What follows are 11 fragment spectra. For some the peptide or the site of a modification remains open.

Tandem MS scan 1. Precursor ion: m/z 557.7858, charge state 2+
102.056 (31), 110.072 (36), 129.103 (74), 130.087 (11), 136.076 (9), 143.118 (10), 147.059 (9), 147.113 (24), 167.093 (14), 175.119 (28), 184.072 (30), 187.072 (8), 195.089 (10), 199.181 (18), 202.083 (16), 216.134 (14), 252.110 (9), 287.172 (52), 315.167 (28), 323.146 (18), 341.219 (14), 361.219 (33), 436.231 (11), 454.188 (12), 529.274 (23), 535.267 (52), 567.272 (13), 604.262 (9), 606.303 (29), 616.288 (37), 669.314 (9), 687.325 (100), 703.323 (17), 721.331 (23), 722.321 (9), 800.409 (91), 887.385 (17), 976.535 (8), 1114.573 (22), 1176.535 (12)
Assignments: 110.072 (imm. H); 129.103 (y1-H2O); 130.087 (y1-NH3); 147.113 (y1); 184.072 (b3-H2O); 202.083 (b3); 216.134 (y2-H2O); 252.110 (GH(cam) internal); 287.172 (a4); 315.167 (b4); 323.146 (AGH(cam) internal); 436.231 (IAGH(cam) internal); 454.188 (AGH(cam)M internal); 529.274 (y10^2+); 616.288 (y5); 669.314 (y6-H2O); 687.325 (y6); 800.409 (y7); 1114.573 (precursor)
Candidate: GSGLIAGH(cam)MSK
Probability: 60%
Also possible: GSGLIAGHM(cam)SK - 10%
These differ only in where the modification sits.

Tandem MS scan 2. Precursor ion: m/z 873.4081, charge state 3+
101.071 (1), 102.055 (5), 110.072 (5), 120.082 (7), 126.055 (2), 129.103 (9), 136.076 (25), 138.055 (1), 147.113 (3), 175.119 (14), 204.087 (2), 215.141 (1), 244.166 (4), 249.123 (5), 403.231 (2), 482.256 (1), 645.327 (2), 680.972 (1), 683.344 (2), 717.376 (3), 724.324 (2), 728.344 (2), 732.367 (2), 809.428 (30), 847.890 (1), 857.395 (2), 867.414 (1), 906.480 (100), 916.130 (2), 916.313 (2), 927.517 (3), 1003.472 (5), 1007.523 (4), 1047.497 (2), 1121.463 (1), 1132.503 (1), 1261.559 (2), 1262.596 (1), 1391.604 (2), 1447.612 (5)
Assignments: 101.071 (imm. Q); 102.055 (a1); 110.072 (imm. H); 120.082 (imm. F); 136.076 (imm. Y); 175.119 (y1); 249.123 (a2); 403.231 (y3); 724.324 (b12^2+); 809.428 (y7); 867.414 (precursor-NH3^3+); 906.480 (y8); 1003.472 (b8); 1007.523 (y9); 1261.559 (b10); 1447.612 (b12)
Candidate: EFELQRAEEEEGYTPPTAHLDR picked at isotope +1
Probability: 90%
Also possible: -
Modified residues: none; Backbone bonds with an ion: 8 of 21; Residues whose order the peaks leave open: E1-E8, E11-G12, P16-H19, L20-D21

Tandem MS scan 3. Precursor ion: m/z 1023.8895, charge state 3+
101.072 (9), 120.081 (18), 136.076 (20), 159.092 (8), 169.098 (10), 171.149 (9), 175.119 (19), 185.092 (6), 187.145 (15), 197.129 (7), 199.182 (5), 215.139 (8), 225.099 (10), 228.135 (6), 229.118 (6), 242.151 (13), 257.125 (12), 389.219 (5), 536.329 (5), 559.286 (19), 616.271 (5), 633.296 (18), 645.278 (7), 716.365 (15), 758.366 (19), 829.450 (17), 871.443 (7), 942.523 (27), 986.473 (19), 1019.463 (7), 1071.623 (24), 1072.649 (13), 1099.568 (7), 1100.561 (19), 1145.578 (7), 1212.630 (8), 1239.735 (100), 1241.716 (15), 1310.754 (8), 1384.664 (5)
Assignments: 101.072 (imm. Q); 120.081 (imm. F); 169.098 (AP internal); 185.092 (PS internal); 187.145 (LT-CO internal); 197.129 (LT-H2O internal); 215.139 (LT internal); 225.099 (b2); 229.118 (ID internal); 242.151 (LQ internal); 257.125 (QQ internal); 536.329 (y10^2+); 645.278 (b5); 758.366 (b6); 871.443 (b7); 986.473 (b8); 1071.623 (y10); 1099.568 (b9); 1212.630 (b10); 1239.735 (y12); 1310.754 (y13)
Candidate: SHC(cam)LFLIDILQQSTTAPAPSLTAILQTK picked at isotope +2
Probability: 90%
Also possible: -
Modified residues: carbamidomethylation on C3; Backbone bonds with an ion: 10 of 27; Protein's organism: Trypanosoma brucei; Residues whose order the peaks leave open: S1-H2, C3-F5, Q11-T15, P17-A18, P19-K28

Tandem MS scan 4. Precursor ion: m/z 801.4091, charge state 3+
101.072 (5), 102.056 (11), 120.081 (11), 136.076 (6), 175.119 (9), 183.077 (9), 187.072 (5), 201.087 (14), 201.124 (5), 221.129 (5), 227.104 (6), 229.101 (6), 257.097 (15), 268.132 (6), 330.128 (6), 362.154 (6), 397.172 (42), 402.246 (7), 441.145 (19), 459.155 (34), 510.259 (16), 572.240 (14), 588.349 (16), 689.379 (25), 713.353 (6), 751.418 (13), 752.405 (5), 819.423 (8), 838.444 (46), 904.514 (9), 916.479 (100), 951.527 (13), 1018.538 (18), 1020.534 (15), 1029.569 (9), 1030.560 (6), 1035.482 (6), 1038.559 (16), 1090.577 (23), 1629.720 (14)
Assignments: 101.072 (imm. Q); 102.056 (imm. E); 120.081 (imm. F); 136.076 (imm. Y); 175.119 (y1); 221.129 (a2); 362.154 (b3-H2O); 402.246 (y3); 588.349 (y5); 751.418 (y6); 838.444 (y7); 951.527 (y8); 1035.482 (b9); 1038.559 (y9)
Candidate: FTMLEELNGLSQSLSYSVLNR picked at isotope +1
Probability: 90%
Also possible: -
Modified residues: none; Backbone bonds with an ion: 8 of 20; Protein's organism: Trypanosoma brucei; Residues whose order the peaks leave open: F1-G9, L10-Q12, S17-V18, L19-N20

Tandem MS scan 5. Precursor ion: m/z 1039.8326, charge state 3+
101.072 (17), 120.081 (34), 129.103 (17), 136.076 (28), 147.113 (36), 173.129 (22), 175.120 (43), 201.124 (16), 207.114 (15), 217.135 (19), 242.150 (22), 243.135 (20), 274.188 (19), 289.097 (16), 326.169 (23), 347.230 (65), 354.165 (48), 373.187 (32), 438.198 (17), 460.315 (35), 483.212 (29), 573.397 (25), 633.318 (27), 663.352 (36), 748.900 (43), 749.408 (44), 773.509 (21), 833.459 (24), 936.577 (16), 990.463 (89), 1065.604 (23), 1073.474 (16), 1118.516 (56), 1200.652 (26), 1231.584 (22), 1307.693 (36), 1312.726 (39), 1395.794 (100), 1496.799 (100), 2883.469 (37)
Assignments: 101.072 (imm. Q); 175.120 (y1); 633.318 (y5); 990.463 (y8); 1073.474 (b10-H2O); 1118.516 (y9); 1231.584 (y10)
Candidate: WGC(cam)N(deam)GTVITTPEAGTVIQLQGNWSEEIR
Probability: 45%
Also possible: -

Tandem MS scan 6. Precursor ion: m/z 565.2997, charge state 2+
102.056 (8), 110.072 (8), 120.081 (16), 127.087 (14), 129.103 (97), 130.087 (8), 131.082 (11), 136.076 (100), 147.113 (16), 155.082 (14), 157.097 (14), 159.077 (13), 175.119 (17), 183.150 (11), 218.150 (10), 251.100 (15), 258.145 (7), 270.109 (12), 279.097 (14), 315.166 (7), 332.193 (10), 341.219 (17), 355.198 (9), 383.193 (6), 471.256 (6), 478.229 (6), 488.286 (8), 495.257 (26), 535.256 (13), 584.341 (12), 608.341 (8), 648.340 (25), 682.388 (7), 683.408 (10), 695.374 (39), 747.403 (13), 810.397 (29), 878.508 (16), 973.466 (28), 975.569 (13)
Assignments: 129.103 (y1-H2O); 130.087 (y1-NH3); 147.113 (y1); 270.109 (b3); 355.198 (a4); 383.193 (b4); 471.256 (y5-CH4SO); 535.256 (y5); 584.341 (y6-CH4SO); 648.340 (y6); 683.408 (y7-CH4SO); 747.403 (y7)
Candidate: N(deam)GPLVISGPM(ox)K
Probability: 85%
Also possible: -
Modified residues: deamidation on N1 and oxidation on M10; Mass error: -0.0 ppm; Backbone bonds with an ion: 5 of 10; Protein's organism: Trypanosoma brucei; Residues whose order the peaks leave open: N1-P3, S7-M10

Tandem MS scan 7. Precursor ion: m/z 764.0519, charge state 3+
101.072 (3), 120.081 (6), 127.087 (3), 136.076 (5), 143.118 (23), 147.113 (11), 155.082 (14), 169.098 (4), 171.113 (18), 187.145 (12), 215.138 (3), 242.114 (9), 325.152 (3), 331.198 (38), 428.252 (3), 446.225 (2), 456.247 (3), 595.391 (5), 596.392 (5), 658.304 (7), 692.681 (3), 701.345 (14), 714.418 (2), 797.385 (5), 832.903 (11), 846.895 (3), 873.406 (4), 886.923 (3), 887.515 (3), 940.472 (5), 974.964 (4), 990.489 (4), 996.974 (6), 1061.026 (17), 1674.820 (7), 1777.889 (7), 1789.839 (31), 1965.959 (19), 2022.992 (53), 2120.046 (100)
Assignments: 127.087 (PG-CO internal); 143.118 (a2); 147.113 (y1); 155.082 (PG internal); 169.098 (AP internal); 171.113 (b2); 187.145 (TI-CO internal); 215.138 (TI internal); 242.114 (PGS internal); 331.198 (y3); 446.225 (y4); 456.247 (PGSTI internal); 658.304 (y6); 797.385 (y15^2+); 832.903 (y16^2+); 1777.889 (y17); 1965.959 (y19); 2022.992 (y20); 2120.046 (y21)
Candidate: VAPGSTIALGTLVAEITPDDPSK, carrying a calcium ion in place of two protons (+37.947 Da) at an undetermined site
Probability: 40%
Also possible: -

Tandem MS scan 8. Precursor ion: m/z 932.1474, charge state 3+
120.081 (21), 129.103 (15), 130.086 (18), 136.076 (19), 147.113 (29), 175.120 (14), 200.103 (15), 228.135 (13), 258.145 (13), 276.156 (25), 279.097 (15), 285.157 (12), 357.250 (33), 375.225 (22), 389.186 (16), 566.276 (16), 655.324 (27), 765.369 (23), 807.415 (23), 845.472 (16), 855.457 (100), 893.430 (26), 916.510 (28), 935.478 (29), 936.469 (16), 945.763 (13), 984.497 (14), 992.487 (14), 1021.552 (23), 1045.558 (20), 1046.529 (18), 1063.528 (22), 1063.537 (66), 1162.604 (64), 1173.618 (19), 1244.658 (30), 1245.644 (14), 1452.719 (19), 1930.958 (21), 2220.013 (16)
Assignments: 129.103 (y1-H2O); 130.086 (y1-NH3); 147.113 (y1); 200.103 (AQ internal); 228.135 (QV internal); 258.145 (y2-H2O); 276.156 (y2); 375.225 (y3); 389.186 (M(ox)LQ internal); 566.276 (PK(bio)N internal); 655.324 (b10^2+); 765.369 (PK(bio)NAQ internal); 807.415 (b6); 845.472 (y7); 893.430 (PK(bio)NAQQ internal); 916.510 (y8); 935.478 (b7); 1045.558 (y9); 1063.537 (b8); 1162.604 (b9); 1173.618 (y10); 1244.658 (y11); 1245.644 (b10-CH4SO)
Candidate: VAPK(bio)NAQQVM(ox)LQAQEATQQLVEK
Probability: 35%
Also possible: -

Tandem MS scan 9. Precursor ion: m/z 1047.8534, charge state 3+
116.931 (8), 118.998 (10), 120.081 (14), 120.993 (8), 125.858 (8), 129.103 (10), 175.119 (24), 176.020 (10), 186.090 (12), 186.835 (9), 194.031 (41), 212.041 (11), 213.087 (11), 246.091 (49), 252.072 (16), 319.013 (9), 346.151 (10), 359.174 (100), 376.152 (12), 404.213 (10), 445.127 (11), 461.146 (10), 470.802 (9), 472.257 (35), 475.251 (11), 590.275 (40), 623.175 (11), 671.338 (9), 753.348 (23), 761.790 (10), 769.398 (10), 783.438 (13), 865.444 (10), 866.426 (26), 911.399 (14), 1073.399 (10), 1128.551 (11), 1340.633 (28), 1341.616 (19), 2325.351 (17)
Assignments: 120.081 (imm. F); 129.103 (y1-H2O); 213.087 (PD internal); 246.091 (b2); 359.174 (b3); 376.152 (PDY internal); 404.213 (y4); 472.257 (b4); 475.251 (y5); 590.275 (y6); 753.348 (y7); 866.426 (y8); 1128.551 (y10); 1340.633 (y12)
Candidate: NMLIVPTLEELQSFGEPDYVIYN(deam)AGEAK
Probability: 90%
Also possible: -
Modified residues: deamidation on N23; Mass error: +3.8 ppm; Backbone bonds with an ion: 10 of 27; Protein's organism: Trypanosoma brucei; Residues whose order the peaks leave open: N1-M2, V5-E16, P17-D18, Y19-V20, G25-K28

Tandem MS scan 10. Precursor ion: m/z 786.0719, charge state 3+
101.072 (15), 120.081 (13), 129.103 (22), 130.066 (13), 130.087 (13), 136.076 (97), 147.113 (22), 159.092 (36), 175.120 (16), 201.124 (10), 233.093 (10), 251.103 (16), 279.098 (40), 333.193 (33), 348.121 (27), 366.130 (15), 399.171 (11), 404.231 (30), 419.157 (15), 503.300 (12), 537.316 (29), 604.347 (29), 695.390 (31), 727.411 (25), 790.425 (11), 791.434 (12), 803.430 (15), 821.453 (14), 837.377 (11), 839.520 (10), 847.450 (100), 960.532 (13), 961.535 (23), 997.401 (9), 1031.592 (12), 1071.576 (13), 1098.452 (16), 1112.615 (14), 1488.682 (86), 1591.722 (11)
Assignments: 175.120 (y1); 803.430 (b15^2+); 821.453 (b8); 837.377 (y7); 997.401 (y8); 1031.592 (b10); 1098.452 (y9)
Candidate: GIVAHETLPILLTC(cam)SDDMTIR picked at isotope +1
Probability: 90%
Also possible: -
Modified residues: carbamidomethylation on C14; Backbone bonds with an ion: 7 of 20; Protein's organism: Trypanosoma brucei; Residues whose order the peaks leave open: G1-L8, P9-I10, D16-I20

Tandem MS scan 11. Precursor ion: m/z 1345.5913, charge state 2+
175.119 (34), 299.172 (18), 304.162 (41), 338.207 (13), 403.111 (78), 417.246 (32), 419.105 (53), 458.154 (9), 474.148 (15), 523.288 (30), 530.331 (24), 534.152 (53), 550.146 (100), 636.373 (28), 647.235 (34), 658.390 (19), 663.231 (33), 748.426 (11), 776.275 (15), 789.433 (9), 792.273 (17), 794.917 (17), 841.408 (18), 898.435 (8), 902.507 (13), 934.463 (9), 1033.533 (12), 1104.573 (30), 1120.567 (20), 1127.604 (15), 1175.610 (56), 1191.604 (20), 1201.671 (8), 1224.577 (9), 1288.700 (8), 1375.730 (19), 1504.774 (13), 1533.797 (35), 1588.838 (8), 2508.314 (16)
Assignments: 175.119 (y1); 304.162 (y2); 403.111 (b3); 417.246 (y3); 530.331 (y4); 550.146 (b4); 658.390 (y5); 663.231 (b5); 789.433 (y6); 792.273 (b6); 902.507 (y7); 1104.573 (y9); 1175.610 (y10); 1288.700 (y11); 1375.730 (y12); 1504.774 (y13)
Candidate: C(pyrocam)MQM(ox)LESGSYESIASDLMQLIER
Probability: 35%
Also possible: C(pyrocam)M(ox)QMLESGSYESIASDLMQLIER - 35%
These differ only in where the modification sits.

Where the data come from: Organism: Trypanosoma brucei. The protease used was trypsin. Tandem mass spectra were obtained on Q Exactive. Where isotope peaks gave a fragment's charge, it was converted to its singly charged m/z.